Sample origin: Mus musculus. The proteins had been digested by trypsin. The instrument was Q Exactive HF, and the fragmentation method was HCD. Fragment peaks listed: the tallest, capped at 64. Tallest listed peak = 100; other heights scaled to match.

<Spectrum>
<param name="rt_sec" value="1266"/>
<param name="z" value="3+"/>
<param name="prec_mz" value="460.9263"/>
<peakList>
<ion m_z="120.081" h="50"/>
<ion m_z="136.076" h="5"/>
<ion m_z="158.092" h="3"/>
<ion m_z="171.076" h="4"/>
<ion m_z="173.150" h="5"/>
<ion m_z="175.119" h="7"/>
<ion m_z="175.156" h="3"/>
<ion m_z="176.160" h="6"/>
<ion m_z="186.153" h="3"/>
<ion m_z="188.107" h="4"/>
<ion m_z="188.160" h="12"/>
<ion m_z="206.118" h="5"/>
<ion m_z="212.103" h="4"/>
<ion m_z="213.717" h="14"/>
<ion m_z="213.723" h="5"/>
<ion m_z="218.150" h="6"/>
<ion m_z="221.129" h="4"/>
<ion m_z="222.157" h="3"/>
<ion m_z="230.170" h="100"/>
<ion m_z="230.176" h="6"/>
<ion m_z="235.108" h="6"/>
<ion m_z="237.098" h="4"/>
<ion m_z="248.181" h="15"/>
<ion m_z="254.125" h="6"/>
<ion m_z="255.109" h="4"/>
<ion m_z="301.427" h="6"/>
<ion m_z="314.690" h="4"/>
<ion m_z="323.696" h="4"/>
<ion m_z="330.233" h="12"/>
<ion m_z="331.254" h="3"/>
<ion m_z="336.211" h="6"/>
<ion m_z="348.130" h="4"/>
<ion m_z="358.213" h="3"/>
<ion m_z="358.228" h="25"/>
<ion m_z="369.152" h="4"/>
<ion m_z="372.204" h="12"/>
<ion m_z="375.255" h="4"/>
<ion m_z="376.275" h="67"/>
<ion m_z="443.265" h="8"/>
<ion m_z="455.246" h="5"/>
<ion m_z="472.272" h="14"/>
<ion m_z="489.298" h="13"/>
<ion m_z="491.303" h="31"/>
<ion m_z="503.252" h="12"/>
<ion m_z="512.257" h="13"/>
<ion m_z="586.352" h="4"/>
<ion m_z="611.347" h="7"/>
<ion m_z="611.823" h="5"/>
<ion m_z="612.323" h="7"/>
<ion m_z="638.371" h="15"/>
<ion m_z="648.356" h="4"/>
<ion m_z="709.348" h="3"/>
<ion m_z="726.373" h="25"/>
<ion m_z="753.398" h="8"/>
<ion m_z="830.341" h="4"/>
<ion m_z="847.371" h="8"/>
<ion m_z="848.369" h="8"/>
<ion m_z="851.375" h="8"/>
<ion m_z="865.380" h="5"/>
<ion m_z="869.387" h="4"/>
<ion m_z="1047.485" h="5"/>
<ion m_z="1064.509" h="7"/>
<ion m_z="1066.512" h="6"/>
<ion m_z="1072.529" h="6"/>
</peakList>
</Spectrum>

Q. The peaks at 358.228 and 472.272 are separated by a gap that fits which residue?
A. Gap 114.044: asparagine (N), residue mass 114.043.

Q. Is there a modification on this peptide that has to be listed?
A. Yes. To be listed: a TMT 6/10/11-plex tag on the N-terminus and a TMT 6/10/11-plex tag on K7.

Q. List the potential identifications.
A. [TMT6plex]-QNRDFDK[TMT6plex] (prob. 0.99)

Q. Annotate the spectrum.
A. tag ion at 230.170, y1 at 376.275, Imm-F at 120.081, y2 at 491.303, b1 at 358.228, b4-NH3 at 726.373, y3 at 638.371, b2 at 472.272, b6++ at 503.252, a1 at 330.233, b4++ at 372.204, y4 at 753.398, b3-NH3 at 611.347, b3++ at 314.690

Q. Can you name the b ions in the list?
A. b1, b2, b3, b4 and b6.

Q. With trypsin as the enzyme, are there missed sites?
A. 1 left uncut: after R3.

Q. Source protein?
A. Ras-specific guanine nucleotide-releasing factor 1 (Rasgrf1, P27671), residues 356 to 362; it is shared, with other genes numbering 1.